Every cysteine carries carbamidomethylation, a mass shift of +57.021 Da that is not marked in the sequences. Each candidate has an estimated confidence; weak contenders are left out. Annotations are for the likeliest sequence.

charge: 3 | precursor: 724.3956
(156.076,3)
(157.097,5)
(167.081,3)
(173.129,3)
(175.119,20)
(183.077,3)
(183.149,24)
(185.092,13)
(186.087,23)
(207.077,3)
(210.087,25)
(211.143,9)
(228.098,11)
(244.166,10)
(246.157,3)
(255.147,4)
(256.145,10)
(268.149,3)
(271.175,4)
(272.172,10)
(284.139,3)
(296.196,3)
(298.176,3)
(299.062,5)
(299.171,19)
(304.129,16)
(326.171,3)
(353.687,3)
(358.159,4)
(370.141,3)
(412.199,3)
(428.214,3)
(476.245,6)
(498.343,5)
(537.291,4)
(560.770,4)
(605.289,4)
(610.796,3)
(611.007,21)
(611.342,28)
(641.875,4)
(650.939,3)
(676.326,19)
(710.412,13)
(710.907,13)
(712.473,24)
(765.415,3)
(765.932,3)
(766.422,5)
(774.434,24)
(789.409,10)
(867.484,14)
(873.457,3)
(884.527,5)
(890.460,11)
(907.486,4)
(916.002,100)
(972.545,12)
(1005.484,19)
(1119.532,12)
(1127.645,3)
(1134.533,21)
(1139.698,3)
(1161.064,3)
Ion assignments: 916.002: y15++, 611.342: y15+++ M+1, 210.087: b2-H2O, 183.149: PL-CO internal, 774.434: y13++, 712.473: y6, 611.007: y15+++, 175.119: y1, 867.484: y14++, 710.907: y12++ M+1, 710.412: y12++, 972.545: y16++, 228.098: b2, 256.145: PW-CO internal, 272.172: y2, 211.143: PL internal, 884.527: y8, 498.343: y4, 907.486: y15-NH3++, 255.147: y2-NH3, 641.875: y11++, 284.139: PW internal, 765.932: y13-NH3++, 412.199: PWQ internal
Suggested sequence: [+43.0058]-SPLPWQHRLEGDTLIIPR (confident)
PTMs: carbamylation on the N-terminus | Formula: C98H155N29O27 | Monoisotopic mass: 2170.1647 Da | Species: Homo sapiens | Observed mass: 2170.165 Da

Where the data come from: The sample was sourced from Homo sapiens. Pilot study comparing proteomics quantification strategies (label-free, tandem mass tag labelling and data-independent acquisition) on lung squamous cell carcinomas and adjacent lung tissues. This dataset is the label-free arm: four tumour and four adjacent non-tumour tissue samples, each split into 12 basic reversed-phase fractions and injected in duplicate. The digestion used trypsin. How were the ions fragmented? By HCD.